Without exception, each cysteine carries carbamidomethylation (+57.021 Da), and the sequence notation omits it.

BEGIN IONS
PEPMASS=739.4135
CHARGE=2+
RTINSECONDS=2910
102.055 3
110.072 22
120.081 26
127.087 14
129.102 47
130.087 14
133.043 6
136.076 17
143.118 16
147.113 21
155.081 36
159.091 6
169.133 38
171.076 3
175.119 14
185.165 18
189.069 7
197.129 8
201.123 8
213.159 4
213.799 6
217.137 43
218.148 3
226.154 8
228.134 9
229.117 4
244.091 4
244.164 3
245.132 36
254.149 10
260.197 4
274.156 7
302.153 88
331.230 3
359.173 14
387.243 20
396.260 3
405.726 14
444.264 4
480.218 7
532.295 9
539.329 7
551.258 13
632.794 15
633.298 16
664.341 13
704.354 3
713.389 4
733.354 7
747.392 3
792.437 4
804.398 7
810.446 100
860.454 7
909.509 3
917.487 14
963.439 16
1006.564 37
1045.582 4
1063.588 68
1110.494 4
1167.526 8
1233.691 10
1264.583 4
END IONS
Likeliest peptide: IMGIGPVPSSHAALK (prob. 99%)
Mods: none; Matched intensity: 71%; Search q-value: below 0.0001; Source protein: Mitochondrial 3-ketoacyl-coa thiolase (DPMN_008950, A0A9D4N0A8); Protein positions: 294-308; Organism: Dreissena polymorpha; Measured neutral mass: 1476.812 Da; Order not shown by the fragments: I1-M2, H11-A12
Ions assigned: y8 = 810.446; b3 = 302.153; y11 = 1063.588; y1-18 = 129.102; a2 = 217.137; PV-28 internal = 169.133; y10 = 1006.564; GP internal = 155.081; b2 = 245.132; immonium H = 110.072; y1 = 147.113; GP-28 internal = 127.087; y1-17 = 130.087; MGIG internal = 359.173; y8^2+ = 405.726; PSSHAA internal = 551.258; y13 = 1233.691; GPV internal = 254.149; y11^2+ = 532.295; GIG internal = 228.134; PV internal = 197.129; y5 = 539.329; a3 = 274.156; MG internal = 189.069; PSSHA internal = 480.218; y8-18 = 792.437; y11-18 = 1045.582; y7 = 713.389; y2 = 260.197; y3 = 331.230; y9 = 909.509
Probably mixed in: VLPGFGSDAATNEAK (2+), giving b2 = 213.159; y2 = 218.148; y7 = 704.354; y10 = 963.439; y12 = 1167.526; y13 = 1264.583

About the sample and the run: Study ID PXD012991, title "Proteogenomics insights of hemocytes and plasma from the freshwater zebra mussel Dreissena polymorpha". The sample material stems from Dreissena polymorpha. Enzyme: trypsin. MS instrument: Q Exactive.